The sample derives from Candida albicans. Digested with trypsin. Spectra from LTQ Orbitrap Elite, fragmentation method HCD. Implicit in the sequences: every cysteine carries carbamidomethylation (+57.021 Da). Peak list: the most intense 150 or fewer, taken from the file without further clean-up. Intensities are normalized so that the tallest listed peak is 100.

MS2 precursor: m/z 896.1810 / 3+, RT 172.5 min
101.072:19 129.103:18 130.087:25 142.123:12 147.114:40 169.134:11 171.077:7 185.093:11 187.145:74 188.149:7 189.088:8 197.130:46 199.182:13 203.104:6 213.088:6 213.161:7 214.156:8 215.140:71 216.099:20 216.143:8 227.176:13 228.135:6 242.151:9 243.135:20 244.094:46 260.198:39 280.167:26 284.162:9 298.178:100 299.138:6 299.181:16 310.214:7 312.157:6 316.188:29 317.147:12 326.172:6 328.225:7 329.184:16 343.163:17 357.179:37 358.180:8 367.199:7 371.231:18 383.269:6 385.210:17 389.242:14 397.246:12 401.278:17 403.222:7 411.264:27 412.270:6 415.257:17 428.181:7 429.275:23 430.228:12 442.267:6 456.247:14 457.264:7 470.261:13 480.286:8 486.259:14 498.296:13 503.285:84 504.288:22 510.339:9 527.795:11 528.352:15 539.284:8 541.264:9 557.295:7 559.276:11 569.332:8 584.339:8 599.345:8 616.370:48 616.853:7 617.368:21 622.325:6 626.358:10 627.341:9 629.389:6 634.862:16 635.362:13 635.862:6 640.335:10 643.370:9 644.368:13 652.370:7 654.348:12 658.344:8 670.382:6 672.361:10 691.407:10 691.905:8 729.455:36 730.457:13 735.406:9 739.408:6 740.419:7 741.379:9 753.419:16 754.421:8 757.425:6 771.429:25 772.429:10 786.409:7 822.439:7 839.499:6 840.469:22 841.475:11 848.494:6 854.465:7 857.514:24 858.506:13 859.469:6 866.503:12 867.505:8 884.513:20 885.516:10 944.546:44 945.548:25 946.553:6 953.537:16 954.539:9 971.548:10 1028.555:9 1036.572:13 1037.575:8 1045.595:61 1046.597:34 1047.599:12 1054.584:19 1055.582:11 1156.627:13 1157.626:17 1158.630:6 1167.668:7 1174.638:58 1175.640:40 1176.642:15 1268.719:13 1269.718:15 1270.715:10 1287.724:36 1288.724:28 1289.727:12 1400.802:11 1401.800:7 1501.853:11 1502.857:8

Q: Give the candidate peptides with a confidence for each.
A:
* ITTIVDQISTLTLLETSQLINELK (99%)

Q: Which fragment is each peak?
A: 101.072 (imm(Q)); 129.103 (y(1)-18); 130.087 (y(1)-17); 147.114 (y(1)); 171.077 (ST-18 internal); 185.093 (TT-18 internal); 187.145 (a(2)); 188.149 (a(2) iso1); 189.088 (ST internal); 197.130 (b(2)-18); 199.182 (LL-28 internal); 203.104 (TT internal); 213.161 (IV internal); 214.156 (QI-28 internal); 215.140 (b(2)); 216.099 (SQ internal); 216.143 (b(2) iso1); 227.176 (LL internal); 228.135 (IN internal); 242.151 (QI internal); 243.135 (LE internal); 244.094 (DQ internal); 260.198 (y(2)); 298.178 (b(3)-18); 299.138 (TSQ-18 internal); 299.181 (b(3)-18 iso1); 310.214 (LTL-18 internal); 316.188 (b(3)); 317.147 (TSQ internal); 328.225 (LTL internal); 329.184 (QIS internal); 343.163 (VDQ internal); 357.179 (DQI internal); 358.180 (DQI internal iso1); 371.231 (y(3)-18); 389.242 (y(3)); 401.278 (a(4)); 403.222 (STLT internal); 411.264 (b(4)-18); 412.270 (b(4)-18 iso1); 415.257 (TTIV internal); 429.275 (b(4)); 442.267 (SQLI internal); 456.247 (IVDQ internal); 470.261 (LINE internal); 486.259 (y(4)-17); 503.285 (y(4)); 504.288 (y(4) iso1); 599.345 (y(5)-17); 616.370 (y(5)); 617.368 (y(5) iso1); 643.370 (b(6)); 644.368 (y(11)^2); 729.455 (y(6)); 730.457 (y(6) iso1); 753.419 (b(7)-18); 754.421 (b(7)-18 iso1); 771.429 (b(7)); 772.429 (b(7) iso1); 839.499 (y(7)-18); 857.514 (y(7)); 858.506 (y(15)^2); 866.503 (b(8)-18); 867.505 (b(8)-18 iso1); 884.513 (b(8)); 885.516 (b(8) iso1); 944.546 (y(8)); 945.548 (y(8) iso1); 946.553 (y(8) iso2); 953.537 (b(9)-18); 954.539 (b(9)-18 iso1); 971.548 (b(9)); 1045.595 (y(9)); 1046.597 (y(9) iso1); 1047.599 (y(9) iso2); 1054.584 (b(10)-18); 1055.582 (b(10)-18 iso1); 1156.627 (y(10)-18); 1157.626 (y(10)-18 iso1); 1158.630 (y(10)-18 iso2); 1167.668 (b(11)-18); 1174.638 (y(10)); 1175.640 (y(10) iso1); 1176.642 (y(10) iso2); 1268.719 (b(12)-18); 1269.718 (b(12)-18 iso1); 1270.715 (b(12)-18 iso2); 1287.724 (y(11)); 1288.724 (y(11) iso1); 1289.727 (y(11) iso2); 1400.802 (y(12)); 1401.800 (y(12) iso1); 1501.853 (y(13)); 1502.857 (y(13) iso1)